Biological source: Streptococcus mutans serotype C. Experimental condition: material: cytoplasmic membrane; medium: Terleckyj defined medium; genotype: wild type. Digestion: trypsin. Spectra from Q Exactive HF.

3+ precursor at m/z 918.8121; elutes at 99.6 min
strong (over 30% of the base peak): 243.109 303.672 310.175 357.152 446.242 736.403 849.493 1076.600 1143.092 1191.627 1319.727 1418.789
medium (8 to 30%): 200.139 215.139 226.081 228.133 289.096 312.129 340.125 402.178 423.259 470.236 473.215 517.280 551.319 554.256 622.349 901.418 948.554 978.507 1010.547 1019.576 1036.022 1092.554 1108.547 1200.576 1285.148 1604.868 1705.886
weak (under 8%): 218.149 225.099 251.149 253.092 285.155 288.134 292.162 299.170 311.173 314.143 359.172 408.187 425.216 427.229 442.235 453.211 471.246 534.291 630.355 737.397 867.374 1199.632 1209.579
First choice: NAGNITLDSYTWVKDGAVINAQLYK
Probability correct: 0.99
Also possible: -
Mods: none | Theoretical neutral mass: 2753.4024 Da | Error: +4.4 ppm | Share of listed intensity explained: 68% | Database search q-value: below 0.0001 | Protein: DUF3862 domain-containing protein (IGS65_002325, A0AAX1K4N4) | Taxon: Streptococcus mutans | Measured neutral mass: 2753.414 Da | Residues the ladder does not order: N1-A2, S9-T11, Y24-K25
Peaks accounted for:
- 200.139: internal NI-CO
- 215.139: internal IT
- 225.099: b(3)-H2O
- 226.081: b(3)-NH3
- 228.133: internal NI
- 243.109: b(3)
- 285.155: internal GNI
- 288.134: internal TW
- 299.170: internal INA
- 310.175: y(2)
- 314.143: internal NAQ
- 340.125: b(4)-NH3
- 357.152: b(4)
- 423.259: y(3)
- 427.229: internal INAQ
- 453.211: b(5)-NH3
- 470.236: b(5)
- 534.291: y(4)-NH3
- 551.319: y(4)
- 554.256: b(6)-NH3
- 622.349: y(5)
- 736.403: y(6)
- 849.493: y(7)
- 948.554: y(8)
- 978.507: y(17)++
- 1019.576: y(9)
- 1036.022: y(18)++
- 1076.600: y(10)
- 1092.554: y(19)++
- 1143.092: y(20)++
- 1191.627: y(11)
- 1199.632: y(21)++
- 1285.148: y(23)++
- 1319.727: y(12)
- 1418.789: y(13)
- 1604.868: y(14)